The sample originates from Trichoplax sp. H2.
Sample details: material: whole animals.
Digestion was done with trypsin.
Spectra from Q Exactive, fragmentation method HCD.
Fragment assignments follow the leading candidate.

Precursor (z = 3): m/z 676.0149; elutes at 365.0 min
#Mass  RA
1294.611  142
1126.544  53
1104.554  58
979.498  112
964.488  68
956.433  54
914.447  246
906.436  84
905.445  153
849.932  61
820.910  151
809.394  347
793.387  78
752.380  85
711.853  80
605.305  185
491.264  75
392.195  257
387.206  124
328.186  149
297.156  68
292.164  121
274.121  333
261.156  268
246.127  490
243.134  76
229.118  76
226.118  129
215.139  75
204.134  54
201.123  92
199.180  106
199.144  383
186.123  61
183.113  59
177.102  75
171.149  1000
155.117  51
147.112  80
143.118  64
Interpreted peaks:
* 147.112 = y1 +K
* 204.134 = y2 +G
* 261.156 = y3 +G
* 392.195 = y4 +M
* 491.264 = y5 +V
* 605.305 = y6 +N
* 752.380 = y7 +F
* 809.394 = y8 +G
* 979.498 = y10 +GL
* 1294.611 = y13 +GEE
* 711.853 = y14++ +K
* 793.387 = y15++ +Y
* 849.932 = y16++ +L
* 914.447 = y17++ +E
* 199.144 = b2 +VV
* 328.186 = b3 +E
* 1104.554 = b10
* 186.123 = y2-H2O
* 905.445 = y9-NH3
* 171.149 = a2
* 201.123 = internal-VE-CO
* 215.139 = internal-EL-CO
* 229.118 = internal-VE
* 243.134 = internal-EL
* 292.164 = internal-YK
Interpretation: VVELYKGEEGLGFNVMGGK
How sure: very strong, 99%
PTMs: none; Molecular formula: C91H144N22O28S; Mass error: -0.6 ppm; Explained intensity: 69%; Backbone bonds with an ion: 15 of 18; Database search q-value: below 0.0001; Protein match: Protein lin-7 homolog B (TRIADDRAFT_61629, B3SBI5); Position in protein: 86-104; Precursor neutral mass: 2025.023 Da; Stretches of unproven order: G7-E9